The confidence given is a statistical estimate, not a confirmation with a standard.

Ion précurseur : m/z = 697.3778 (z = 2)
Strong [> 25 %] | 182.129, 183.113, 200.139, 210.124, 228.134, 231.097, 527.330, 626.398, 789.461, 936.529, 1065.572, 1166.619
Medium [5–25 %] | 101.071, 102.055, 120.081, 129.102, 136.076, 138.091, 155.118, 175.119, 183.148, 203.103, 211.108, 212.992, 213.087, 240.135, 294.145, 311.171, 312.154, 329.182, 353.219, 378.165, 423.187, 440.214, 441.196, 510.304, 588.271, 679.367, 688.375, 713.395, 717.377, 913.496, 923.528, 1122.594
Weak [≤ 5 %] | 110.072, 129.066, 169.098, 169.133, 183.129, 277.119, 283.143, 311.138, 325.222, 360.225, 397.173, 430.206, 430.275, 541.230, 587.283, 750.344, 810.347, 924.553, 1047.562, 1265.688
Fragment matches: 101.071 is a1+; 102.055 is immonium E; 120.081 is immonium F; 136.076 is immonium Y; 169.098 is int PA; 175.119 is y1+; 200.139 is a2+; 203.103 is int TE-CO; 210.124 is b2-H2O+; 211.108 is b2-NH3+; 213.087 is int TE-H2O; 228.134 is b2+; 231.097 is int TE; 240.135 is int PAA; 277.119 is int EF; 283.143 is int FY-CO; 311.138 is int FY; 311.171 is b3-H2O+; 312.154 is b3-NH3+; 329.182 is b3+; 353.219 is int PAAI; 378.165 is int TEF; 430.275 is y4+; 440.214 is b4-H2O+; 441.196 is b4-NH3+; 510.304 is y5-NH3+; 527.330 is y5+; 541.230 is int TEFY; 587.283 is b5-H2O+; 588.271 is b5-NH3+; 626.398 is y6+; 688.375 is precursor-H2O++; 750.344 is b6-H2O+; 789.461 is y7+; 936.529 is y8+; 1047.562 is y9-H2O+; 1065.572 is y9+; 1166.619 is y10+; 1265.688 is y11+
Shortlist:
* QVTEFYVPAAIR - 99%
Mods: none
Elemental formula: C65H100N16O18
Monoisotopic mass: 1392.7402 Da
Precursor mass error: +0.6 ppm
Explained intensity: 77%
Backbone bonds with an ion: 9 of 11
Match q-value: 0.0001
Precursor neutral mass: 1392.741 Da

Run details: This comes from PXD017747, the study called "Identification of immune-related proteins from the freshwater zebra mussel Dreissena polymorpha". The sample comes from Dreissena polymorpha. Cleavage enzyme: trypsin. Data acquired on Q Exactive HF.